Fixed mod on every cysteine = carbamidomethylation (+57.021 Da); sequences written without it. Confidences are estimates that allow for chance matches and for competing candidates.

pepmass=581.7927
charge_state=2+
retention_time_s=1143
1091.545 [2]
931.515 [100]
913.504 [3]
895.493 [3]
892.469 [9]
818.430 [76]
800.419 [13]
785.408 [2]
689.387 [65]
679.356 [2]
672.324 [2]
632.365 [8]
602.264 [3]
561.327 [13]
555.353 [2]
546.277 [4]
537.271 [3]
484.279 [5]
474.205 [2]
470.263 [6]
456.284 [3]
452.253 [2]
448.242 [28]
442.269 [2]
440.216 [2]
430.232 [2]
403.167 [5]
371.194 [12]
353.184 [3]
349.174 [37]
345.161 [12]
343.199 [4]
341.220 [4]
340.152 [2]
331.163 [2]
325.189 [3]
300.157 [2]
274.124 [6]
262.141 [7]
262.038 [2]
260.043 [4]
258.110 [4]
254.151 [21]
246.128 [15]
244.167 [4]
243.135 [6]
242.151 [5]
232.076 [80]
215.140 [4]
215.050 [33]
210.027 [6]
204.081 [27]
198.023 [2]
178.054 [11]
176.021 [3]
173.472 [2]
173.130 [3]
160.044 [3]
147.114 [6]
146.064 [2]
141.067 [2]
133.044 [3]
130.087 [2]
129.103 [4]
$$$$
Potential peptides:
1. ACLEGAIVSDK (0.99)
Chemical formula: C48H83N13O18S
Species: Kuenenia stuttgartiensis
Peak annotations:
ion	m/z
y1 +K	147.114
y2 +D	262.141
y3 +S	349.174
y4 +V	448.242
y5 +I	561.327
y6 +A	632.365
y7 +G	689.387
y8 +E	818.430
y9 +L	931.515
y10 +C	1091.545
y10 2+	546.277
b2 +AC	232.076
b3 +L	345.161
b4 +E	474.205
b6 +GA	602.264
y1-H2O	129.103
y1-NH3	130.087
y3-H2O	331.163
y4-H2O	430.232
y8-H2O	800.419
y9-H2O	913.504
y10-H2O 2+	537.271
a2	204.081
LE-CO internal	215.140
GAI internal	242.151
LE internal	243.135
CL-CO internal	246.128
EGA internal	258.110
CL internal	274.124
LEG internal	300.157
GAIV internal	341.220
LEGA internal	371.194
CLE internal	403.167
imm. C(cam)	133.044

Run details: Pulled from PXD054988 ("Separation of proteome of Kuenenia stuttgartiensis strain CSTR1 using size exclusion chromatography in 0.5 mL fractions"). The sample under study is from Candidatus Kuenenia stuttgartensis. Cell extract of the anammox bacterium Kuenenia stuttgartiensis strain CSTR1 was separated by size exclusion chromatography into 0.5 mL fractions. Each fraction and the crude extract were analysed by shotgun proteomics to map protein elution profiles. Sample conditions: run type: fraction series; strain: CSTR1; material: cell extract; extract: size exclusion fraction F18 (0.5 mL); fraction: F18. Enzyme used for proteolysis: trypsin. Acquired on Orbitrap Fusion with HCD.